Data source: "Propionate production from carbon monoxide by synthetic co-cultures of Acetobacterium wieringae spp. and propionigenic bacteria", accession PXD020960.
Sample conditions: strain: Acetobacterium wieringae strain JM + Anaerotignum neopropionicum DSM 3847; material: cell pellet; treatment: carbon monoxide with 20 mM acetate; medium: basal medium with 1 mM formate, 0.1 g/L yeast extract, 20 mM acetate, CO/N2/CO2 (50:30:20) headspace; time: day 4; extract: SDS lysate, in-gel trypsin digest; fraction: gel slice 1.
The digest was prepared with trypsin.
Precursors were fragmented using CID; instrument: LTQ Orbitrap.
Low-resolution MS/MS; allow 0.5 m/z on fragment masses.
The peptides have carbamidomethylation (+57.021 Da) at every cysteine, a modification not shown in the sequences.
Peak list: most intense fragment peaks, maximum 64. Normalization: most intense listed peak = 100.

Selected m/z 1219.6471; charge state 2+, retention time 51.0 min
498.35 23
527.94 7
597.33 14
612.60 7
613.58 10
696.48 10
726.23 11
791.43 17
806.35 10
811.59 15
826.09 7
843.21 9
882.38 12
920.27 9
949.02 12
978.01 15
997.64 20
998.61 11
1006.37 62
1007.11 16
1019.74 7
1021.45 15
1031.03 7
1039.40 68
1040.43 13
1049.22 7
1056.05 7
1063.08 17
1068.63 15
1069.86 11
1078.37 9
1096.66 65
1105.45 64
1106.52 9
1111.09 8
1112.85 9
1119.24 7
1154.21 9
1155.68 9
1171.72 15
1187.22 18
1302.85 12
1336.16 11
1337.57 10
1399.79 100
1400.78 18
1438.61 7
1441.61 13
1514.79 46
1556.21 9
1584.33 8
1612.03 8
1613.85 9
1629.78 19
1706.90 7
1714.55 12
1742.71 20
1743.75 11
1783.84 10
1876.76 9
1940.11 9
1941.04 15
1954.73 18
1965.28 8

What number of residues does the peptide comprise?
23 residues.

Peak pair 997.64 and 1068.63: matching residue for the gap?
Between the peaks lies a gap of 70.99, matching alanine (A), for which the residue mass is 71.04.

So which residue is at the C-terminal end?
Leucine or isoleucine [L/I].

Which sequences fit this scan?
ITVIGPDIDDPSFADADVVRLPL
Assignment confidence: confident

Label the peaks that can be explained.
498.35 = y4 | 597.33 = y5 | 696.48 = y6 or b7 | 791.43 = b8-H2O | 811.59 = y7 | 882.38 = y8 | 978.01 = y18++ | 997.64 = y9 | 998.61 = y9 isotope | 1006.37 = y19++ | 1021.45 = b10-H2O | 1039.40 = b10 | 1040.43 = b10 isotope | 1049.22 = b20++ | 1063.08 = y20++ | 1068.63 = y10 | 1096.66 = b21-H2O++ | 1105.45 = b21++ | 1112.85 = y21++ | 1154.21 = b22++ or y22-H2O++ | 1302.85 = y12 | 1399.79 = y13 | 1400.78 = y13 isotope | 1441.61 = b14 | 1514.79 = y14 | 1612.03 = y15-H2O | 1629.78 = y15 | 1742.71 = b17 or y16 | 1941.04 = b19 | 1954.73 = y18

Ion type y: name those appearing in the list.
y4, y5, y7, y8, y9, y10, y12, y13, y14, y15, y18, y19, y20 and y21.

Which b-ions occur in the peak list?
b10, b14, b19, b20 and b21.